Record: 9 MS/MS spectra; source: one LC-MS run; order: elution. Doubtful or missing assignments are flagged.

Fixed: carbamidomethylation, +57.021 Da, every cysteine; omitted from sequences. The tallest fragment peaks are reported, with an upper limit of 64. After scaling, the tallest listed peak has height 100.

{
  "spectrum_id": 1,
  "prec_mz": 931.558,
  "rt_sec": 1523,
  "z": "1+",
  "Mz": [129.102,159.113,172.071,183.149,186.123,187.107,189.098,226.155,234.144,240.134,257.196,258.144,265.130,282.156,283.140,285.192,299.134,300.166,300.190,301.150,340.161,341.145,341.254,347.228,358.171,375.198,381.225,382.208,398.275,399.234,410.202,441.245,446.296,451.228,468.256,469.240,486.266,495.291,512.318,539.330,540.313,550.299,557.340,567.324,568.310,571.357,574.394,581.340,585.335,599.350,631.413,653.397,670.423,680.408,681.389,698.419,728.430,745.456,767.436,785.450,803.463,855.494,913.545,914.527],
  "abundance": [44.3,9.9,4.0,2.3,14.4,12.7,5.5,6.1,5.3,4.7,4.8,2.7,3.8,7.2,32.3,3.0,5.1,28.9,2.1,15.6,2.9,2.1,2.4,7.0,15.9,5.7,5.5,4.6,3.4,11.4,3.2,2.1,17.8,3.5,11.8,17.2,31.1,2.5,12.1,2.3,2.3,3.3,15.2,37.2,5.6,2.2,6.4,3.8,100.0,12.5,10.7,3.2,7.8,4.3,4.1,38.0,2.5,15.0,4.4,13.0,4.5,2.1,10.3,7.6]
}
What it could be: {"SVNGKVLSK": 0.99}
Intensity explained: 78%; Bond coverage: 7 of 8
Fragment assignments: 234.14 is y2, 347.23 is y3, 446.30 is y4, 574.39 is y5, 631.41 is y6, 745.46 is y7, 187.11 is b2, 301.15 is b3, 358.17 is b4, 486.27 is b5, 585.34 is b6, 698.42 is b7, 785.45 is b8, 129.10 is y1-H2O, 728.43 is y7-NH3, 340.16 is b4-H2O, 341.15 is b4-NH3, 468.26 is b5-H2O, 469.24 is b5-NH3, 567.32 is b6-H2O, 568.31 is b6-NH3, 680.41 is b7-H2O, 681.39 is b7-NH3, 767.44 is b8-H2O, 159.11 is a2, 557.34 is a6, 670.42 is a7, 913.55 is precursor-H2O, 914.53 is precursor-NH3, 172.07 is int NG, 186.12 is int GK, 285.19 is int GKV, 300.17 is int NGK, 300.19 is int VLS, 341.25 is int KVL, 398.28 is int GKVL, 399.23 is int VNGK

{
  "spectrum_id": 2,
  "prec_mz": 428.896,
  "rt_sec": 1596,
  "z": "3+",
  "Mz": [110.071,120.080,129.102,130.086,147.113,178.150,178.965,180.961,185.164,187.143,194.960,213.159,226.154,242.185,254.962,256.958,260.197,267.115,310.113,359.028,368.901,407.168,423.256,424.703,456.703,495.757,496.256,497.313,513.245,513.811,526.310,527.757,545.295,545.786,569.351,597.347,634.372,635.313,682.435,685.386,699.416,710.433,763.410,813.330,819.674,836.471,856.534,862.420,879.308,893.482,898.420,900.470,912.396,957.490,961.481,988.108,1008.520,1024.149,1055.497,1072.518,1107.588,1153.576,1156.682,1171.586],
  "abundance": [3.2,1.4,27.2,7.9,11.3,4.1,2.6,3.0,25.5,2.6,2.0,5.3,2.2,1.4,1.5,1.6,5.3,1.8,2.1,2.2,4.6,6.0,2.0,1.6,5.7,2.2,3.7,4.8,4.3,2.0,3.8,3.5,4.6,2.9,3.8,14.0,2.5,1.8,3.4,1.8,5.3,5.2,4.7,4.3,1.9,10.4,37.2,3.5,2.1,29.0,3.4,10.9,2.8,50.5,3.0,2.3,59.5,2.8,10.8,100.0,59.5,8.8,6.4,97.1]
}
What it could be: {"IVDGHERAM[+15.9949]LK": 0.99}
Intensity explained: 73%; Bond coverage: 8 of 10
Fragment assignments: 147.11 is y1, 260.20 is y2, 634.37 is y5, 763.41 is y6, 900.47 is y7, 957.49 is y8, 1072.52 is y9, 1171.59 is y10, 213.16 is b2, 513.25 is b9^2+, 129.10 is y1-H2O, 130.09 is y1-NH3, 242.19 is y2-H2O, 699.42 is y6-CH4SO, 836.47 is y7-CH4SO, 1008.52 is y9-CH4SO, 1055.50 is y9-NH3, 527.76 is y9-H2O^2+, 1107.59 is y10-CH4SO, 1153.58 is y10-H2O, 961.48 is b9-CH4SO, 185.16 is a2, 310.11 is int DGH, 110.07 is immonium H

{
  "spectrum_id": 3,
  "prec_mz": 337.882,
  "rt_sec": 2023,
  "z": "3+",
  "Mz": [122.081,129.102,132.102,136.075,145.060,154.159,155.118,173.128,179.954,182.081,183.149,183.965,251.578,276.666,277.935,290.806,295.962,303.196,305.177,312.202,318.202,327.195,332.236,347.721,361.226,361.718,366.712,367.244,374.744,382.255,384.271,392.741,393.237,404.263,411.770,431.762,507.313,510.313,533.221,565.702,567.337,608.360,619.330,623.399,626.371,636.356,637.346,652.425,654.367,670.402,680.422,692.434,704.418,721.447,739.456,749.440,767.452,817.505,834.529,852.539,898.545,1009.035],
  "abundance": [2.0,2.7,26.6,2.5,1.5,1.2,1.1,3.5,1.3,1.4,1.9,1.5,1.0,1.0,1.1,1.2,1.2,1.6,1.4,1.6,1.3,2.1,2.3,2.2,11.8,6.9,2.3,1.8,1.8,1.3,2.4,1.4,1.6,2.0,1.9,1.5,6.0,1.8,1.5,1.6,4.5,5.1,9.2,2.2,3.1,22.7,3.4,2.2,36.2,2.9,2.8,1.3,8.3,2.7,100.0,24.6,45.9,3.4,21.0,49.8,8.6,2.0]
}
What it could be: {"LPRKQGSIL": 0.99}
Intensity explained: 56%; Bond coverage: 6 of 8
Fragment assignments: 132.10 is y1, 898.55 is y8, 367.24 is b3, 623.40 is b5, 312.20 is b5^2+, 680.42 is b6, 767.45 is b7, 392.74 is y7-NH3^2+, 303.20 is b5-H2O^2+, 749.44 is b7-H2O, 431.76 is b8-H2O^2+, 183.15 is a2, 652.43 is a6, 739.46 is a7, 382.26 is int PRK, 510.31 is int PRKQ, 567.34 is int PRKQG, 654.37 is int PRKQGS

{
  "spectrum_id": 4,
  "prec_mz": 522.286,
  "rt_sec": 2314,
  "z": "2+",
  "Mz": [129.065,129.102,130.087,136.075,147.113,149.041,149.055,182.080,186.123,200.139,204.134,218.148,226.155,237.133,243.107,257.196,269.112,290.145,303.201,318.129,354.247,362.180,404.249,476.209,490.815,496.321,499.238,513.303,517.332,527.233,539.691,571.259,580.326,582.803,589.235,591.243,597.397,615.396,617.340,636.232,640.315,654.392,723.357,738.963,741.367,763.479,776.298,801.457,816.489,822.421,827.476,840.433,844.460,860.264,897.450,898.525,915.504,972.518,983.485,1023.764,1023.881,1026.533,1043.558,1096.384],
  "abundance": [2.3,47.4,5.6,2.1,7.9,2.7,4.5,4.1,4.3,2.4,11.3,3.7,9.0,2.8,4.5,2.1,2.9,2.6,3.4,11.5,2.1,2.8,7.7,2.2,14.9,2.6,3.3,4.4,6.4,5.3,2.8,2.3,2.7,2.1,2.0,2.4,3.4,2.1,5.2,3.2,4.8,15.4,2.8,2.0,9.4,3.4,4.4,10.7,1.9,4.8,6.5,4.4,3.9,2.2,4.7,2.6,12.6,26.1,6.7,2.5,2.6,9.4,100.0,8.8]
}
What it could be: {"AGNFHITVGK": 0.99}
Intensity explained: 66%; Bond coverage: 9 of 9
Fragment assignments: 147.11 is y1, 204.13 is y2, 303.20 is y3, 404.25 is y4, 517.33 is y5, 654.39 is y6, 801.46 is y7, 915.50 is y8, 972.52 is y9, 129.07 is b2, 243.11 is b3, 527.23 is b5, 640.32 is b6, 741.37 is b7, 840.43 is b8, 897.45 is b9, 129.10 is y1-H2O, 130.09 is y1-NH3, 186.12 is y2-H2O, 723.36 is b7-H2O, 362.18 is b7-H2O^2+, 822.42 is b8-H2O, 499.24 is a5, 1043.56 is precursor

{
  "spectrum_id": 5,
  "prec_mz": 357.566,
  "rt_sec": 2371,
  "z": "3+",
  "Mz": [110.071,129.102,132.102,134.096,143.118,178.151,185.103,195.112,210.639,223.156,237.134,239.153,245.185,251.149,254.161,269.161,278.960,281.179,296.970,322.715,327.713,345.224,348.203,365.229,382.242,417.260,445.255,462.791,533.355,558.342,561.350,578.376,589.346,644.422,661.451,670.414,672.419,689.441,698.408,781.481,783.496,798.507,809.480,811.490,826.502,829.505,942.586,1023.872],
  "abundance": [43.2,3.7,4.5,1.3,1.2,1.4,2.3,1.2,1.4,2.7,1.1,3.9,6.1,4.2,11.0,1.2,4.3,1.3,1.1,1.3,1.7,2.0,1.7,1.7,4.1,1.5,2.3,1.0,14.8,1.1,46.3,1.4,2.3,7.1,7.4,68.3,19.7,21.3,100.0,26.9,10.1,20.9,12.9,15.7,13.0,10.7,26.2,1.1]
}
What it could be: no reliable match

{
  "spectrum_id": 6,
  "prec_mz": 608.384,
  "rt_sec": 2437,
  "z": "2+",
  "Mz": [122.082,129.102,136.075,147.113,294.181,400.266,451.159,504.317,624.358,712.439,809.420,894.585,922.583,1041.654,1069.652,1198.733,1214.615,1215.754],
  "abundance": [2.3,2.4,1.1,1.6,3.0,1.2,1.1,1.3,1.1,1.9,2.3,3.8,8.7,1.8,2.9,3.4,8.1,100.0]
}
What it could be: {"RVKTNLPIFK": 0.90}
Intensity explained: 86%; Bond coverage: 3 of 9
Fragment assignments: 147.11 is y1, 294.18 is y2, 504.32 is y4, 712.44 is b6, 922.58 is b8, 1069.65 is b9, 129.10 is y1-H2O, 1041.65 is y9-H2O, 894.59 is a8, 1215.75 is precursor

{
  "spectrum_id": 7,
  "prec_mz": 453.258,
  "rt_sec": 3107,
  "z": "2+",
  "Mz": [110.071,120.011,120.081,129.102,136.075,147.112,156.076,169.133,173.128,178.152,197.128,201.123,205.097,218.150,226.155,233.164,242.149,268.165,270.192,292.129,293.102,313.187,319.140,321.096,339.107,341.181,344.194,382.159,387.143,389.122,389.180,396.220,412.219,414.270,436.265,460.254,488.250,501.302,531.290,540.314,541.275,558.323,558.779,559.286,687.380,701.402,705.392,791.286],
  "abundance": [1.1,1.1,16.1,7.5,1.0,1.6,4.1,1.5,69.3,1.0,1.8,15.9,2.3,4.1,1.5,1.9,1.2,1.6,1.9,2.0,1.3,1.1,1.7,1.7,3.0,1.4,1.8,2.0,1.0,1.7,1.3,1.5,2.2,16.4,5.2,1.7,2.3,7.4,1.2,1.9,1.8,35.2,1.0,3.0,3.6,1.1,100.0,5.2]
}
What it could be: {"SLFGSPVAK": 0.99}
Intensity explained: 85%; Bond coverage: 6 of 8
Fragment assignments: 147.11 is y1, 218.15 is y2, 414.27 is y4, 501.30 is y5, 558.32 is y6, 705.39 is y7, 201.12 is b2, 129.10 is y1-H2O, 242.15 is y5-H2O^2+, 540.31 is y6-H2O, 687.38 is y7-H2O, 344.19 is y7-H2O^2+, 173.13 is a2, 169.13 is int PV-CO, 197.13 is int PV, 205.10 is int FG, 268.17 is int PVA, 292.13 is int FGS, 341.18 is int GSPV, 389.18 is int FGSP, 120.08 is immonium F

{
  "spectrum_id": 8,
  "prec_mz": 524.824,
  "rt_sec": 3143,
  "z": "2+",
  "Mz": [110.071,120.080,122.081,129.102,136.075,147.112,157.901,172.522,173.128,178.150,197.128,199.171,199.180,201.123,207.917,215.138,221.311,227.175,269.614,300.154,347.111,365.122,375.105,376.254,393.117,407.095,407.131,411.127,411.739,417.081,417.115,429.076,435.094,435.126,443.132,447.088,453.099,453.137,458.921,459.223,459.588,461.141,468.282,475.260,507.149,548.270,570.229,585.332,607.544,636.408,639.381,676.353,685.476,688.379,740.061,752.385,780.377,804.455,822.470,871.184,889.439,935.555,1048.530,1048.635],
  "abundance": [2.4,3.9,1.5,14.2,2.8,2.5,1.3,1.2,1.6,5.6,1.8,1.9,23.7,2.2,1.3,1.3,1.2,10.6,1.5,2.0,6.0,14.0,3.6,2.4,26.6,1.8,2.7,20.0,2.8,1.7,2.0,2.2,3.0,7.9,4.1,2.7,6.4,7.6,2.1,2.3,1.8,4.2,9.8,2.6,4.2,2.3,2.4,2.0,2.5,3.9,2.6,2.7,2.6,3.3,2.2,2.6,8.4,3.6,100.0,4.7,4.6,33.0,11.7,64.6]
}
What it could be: {"ILGELFTKK": 0.98}
Intensity explained: 57%; Bond coverage: 5 of 8
Fragment assignments: 147.11 is y1, 376.25 is y3, 636.41 is y5, 822.47 is y7, 411.74 is y7^2+, 935.56 is y8, 468.28 is y8^2+, 227.18 is b2, 129.10 is y1-H2O, 804.46 is y7-H2O, 199.18 is a2, 1048.64 is precursor, 300.15 is int LGE, 120.08 is immonium F

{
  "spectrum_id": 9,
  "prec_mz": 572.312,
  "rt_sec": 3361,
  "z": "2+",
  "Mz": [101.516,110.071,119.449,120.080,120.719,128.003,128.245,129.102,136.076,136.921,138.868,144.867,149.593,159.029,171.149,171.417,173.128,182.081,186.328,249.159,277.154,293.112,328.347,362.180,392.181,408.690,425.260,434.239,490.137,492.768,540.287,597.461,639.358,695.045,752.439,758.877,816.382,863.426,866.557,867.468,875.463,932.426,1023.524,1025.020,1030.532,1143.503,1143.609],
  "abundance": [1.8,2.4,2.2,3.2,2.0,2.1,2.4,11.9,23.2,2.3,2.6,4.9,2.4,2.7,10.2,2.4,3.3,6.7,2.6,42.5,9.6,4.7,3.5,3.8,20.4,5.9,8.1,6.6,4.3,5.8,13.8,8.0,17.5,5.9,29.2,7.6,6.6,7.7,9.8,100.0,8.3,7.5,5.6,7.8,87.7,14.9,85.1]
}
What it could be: {"IYDLVDRHL": 0.99}
Intensity explained: 72%; Bond coverage: 7 of 8
Fragment assignments: 425.26 is y3, 540.29 is y4, 639.36 is y5, 752.44 is y6, 867.47 is y7, 434.24 is y7^2+, 1030.53 is y8, 277.15 is b2, 392.18 is b3, 875.46 is b7, 249.16 is a2, 1143.61 is precursor, 110.07 is immonium H, 136.08 is immonium Y

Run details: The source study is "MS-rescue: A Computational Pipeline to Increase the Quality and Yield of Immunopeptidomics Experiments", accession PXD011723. The sample was obtained from Homo sapiens. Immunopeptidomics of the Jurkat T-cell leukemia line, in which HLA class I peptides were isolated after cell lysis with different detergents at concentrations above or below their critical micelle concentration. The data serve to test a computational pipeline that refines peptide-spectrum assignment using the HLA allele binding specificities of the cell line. The peptides were not produced by a protease digestion step. Instrument for these spectra: Orbitrap Fusion Lumos.